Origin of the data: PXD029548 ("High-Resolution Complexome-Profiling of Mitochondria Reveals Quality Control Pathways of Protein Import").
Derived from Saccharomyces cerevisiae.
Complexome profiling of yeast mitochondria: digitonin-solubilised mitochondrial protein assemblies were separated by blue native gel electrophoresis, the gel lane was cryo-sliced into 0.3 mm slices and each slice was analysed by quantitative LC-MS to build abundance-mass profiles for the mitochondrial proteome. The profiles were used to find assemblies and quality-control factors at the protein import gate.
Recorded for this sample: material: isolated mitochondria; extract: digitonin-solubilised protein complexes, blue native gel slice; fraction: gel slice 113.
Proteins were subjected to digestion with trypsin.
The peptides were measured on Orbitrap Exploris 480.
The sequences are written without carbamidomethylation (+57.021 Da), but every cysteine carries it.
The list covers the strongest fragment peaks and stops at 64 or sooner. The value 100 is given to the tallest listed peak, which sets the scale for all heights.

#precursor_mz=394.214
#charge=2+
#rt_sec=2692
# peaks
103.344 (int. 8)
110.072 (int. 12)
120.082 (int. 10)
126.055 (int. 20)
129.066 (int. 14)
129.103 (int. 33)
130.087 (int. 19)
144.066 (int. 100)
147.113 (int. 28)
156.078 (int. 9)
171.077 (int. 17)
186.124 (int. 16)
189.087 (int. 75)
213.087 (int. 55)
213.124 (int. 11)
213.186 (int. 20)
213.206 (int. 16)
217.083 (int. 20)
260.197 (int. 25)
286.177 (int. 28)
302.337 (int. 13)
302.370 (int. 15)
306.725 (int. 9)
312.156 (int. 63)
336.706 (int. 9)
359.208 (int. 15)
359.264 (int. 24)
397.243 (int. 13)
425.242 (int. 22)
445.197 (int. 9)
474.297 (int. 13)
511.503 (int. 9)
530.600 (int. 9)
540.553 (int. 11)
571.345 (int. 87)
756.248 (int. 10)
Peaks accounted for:
- y1 +K, 147.113
- y2 +L, 260.197
- y3 +V, 359.264
- y4 +D, 474.297
- y5 +P, 571.345
- y5++, 286.177
- y6++ +T, 336.706
- b2 +DT, 217.083
- y1-H2O, 129.103
- y1-NH3, 130.087
- a2, 189.087
- internal PDV, 312.156
- internal PDVL, 425.242
Possible sequences:
1) DTPDVLK, probability 0.99
PTMs: none
Chemical formula: C34H58N8O13
Intensity explained: 51%
Cleavages seen: 6 of 6
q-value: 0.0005
From protein: Protein SCO2, mitochondrial (SCO2, P38072)
Residues: 192-198
Organism: Saccharomyces cerevisiae
Observed mass: 786.413 Da
Order taken from the database: none